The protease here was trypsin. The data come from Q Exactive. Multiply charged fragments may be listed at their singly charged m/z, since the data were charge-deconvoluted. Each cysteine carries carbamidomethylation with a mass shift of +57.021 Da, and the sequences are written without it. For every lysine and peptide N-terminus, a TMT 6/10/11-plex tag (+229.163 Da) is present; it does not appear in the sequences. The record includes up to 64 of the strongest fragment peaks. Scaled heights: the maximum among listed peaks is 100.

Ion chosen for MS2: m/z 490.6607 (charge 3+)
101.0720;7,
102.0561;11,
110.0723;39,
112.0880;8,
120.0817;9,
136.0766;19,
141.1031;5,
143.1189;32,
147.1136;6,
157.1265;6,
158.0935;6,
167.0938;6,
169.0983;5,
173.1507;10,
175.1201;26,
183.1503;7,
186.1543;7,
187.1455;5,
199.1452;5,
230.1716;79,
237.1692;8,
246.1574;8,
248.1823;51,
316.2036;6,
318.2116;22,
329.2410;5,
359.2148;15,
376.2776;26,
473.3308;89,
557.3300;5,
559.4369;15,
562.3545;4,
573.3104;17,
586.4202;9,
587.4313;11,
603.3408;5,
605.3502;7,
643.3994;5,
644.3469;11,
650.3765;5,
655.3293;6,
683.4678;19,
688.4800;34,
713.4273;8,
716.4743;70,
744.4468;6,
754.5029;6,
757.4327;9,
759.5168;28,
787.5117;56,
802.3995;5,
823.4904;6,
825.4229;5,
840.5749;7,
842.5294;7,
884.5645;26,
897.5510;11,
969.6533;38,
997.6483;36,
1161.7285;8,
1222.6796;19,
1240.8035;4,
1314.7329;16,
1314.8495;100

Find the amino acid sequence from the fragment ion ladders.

Since the precursor at m/z 490.6607 has charge 3+, its neutral mass is 1468.960 Da.

y ladder from the C-terminus, baseline water + proton = 19.018:
y1 376.2776: +357.2598 = K(+229.16)
y2 473.3308: +97.0532 = P
y3 586.4202: +113.0894 = L/I
y4 683.4678: +97.0476 = P
y5 754.5029: +71.0351 = A
From the end of the y ladder to the whole peptide (MH+): 715.46 = a gap that could be E + K(+229.16), after taking off the terminal +229.16

b ions, from the N-terminus, starting at a proton (1.007):
b1 587.4313: +586.4240 = K(+229.16) with the terminal +229.16
b2 716.4743: +129.0430 = E
b3 787.5117: +71.0374 = A
b4 884.5645: +97.0528 = P
b5 997.6483: +113.0838 = L/I
Delta mass, final b ion to full peptide (MH+ minus water): 454.31 = a gap that could be K(+229.16) + P

Peptide match KEAPLPK; calc. mass 1468.959 Da. Telling L from I takes more than these masses.

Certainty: confident, 99%
Matched peaks:
- y2, 473.3308
- tag ion, 230.1716
- b2, 716.4743
- b3, 787.5117
- a5, 969.6533
- b5, 997.6483
- a2, 688.4800
- a3, 759.5168
- y1, 376.2776
- b4, 884.5645
- y4, 683.4678
- a1, 559.4369
- b1, 587.4313
- imm. E, 102.0561
- y3, 586.4202
- y2(2+), 237.1692
- y5, 754.5029